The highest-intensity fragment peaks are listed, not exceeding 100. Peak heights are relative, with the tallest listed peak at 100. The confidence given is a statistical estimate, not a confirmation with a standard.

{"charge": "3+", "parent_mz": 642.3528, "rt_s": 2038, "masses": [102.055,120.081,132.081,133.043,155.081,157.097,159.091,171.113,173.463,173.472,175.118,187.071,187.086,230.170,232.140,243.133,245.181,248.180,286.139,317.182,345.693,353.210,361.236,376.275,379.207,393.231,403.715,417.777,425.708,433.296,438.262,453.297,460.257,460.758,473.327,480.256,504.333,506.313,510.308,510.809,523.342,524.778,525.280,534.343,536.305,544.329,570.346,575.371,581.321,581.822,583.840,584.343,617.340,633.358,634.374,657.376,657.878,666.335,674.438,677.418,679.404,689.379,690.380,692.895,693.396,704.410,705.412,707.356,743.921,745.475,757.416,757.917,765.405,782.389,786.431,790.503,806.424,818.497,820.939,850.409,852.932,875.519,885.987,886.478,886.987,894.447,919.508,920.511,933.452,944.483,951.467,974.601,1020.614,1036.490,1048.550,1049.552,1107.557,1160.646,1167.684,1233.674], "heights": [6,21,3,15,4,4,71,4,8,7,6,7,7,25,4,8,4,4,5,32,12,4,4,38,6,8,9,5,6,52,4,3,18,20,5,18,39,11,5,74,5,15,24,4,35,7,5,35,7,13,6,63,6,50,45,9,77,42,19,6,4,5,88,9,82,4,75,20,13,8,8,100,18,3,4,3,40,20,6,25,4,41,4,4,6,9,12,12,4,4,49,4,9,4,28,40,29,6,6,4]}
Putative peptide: [+229.1629]-YLQAIGVGEVWTFGR
Assignment confidence: very strong, 99%
Competing matches: n/a
PTMs: a TMT 6/10/11-plex tag on the N-terminus; Monoisotopic mass: 1924.0410 Da; Precursor mass error: -2.3 ppm; Share of listed intensity explained: 33%; Bonds covered: 14 of 14; Source protein: Histidinol-phosphatase (CTHT_0038850, G0S3U1); Order not fixed by the main ion series: none
Marked peaks:
y14-H2O++ 757.92
b4+ 705.41
Imm-W 159.09
y8+ 951.47
b3+ 634.37
y5+ 666.34
b6+ 875.52
y10+ 1107.56
tag ion 230.17
Imm-F 120.08
b5+ 818.50
y6+ 765.41
y4+ 480.26
b2+ 506.31
y7+ 894.45
b1+ 393.23
b9+ 1160.65
Imm-E 102.06
y1+ 175.12
y3+ 379.21
a4+ 677.42
internal VGE 286.14
y2+ 232.14
y8-H2O+ 933.45
a5+ 790.50

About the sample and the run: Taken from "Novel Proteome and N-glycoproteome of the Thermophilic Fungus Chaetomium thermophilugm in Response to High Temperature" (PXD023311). The origin of the sample is Thermochaetoides thermophila. Recorded for this sample: strain: CGMCC 3.17990; material: mycelium; medium: CCM medium; time: 3 days growth; temperature: 30, 50 and 55 °C mixed in one TMT set; fraction: 8. Peptides were produced with trypsin as the protease. Instrument and fragmentation method: Q Exactive Plus, HCD.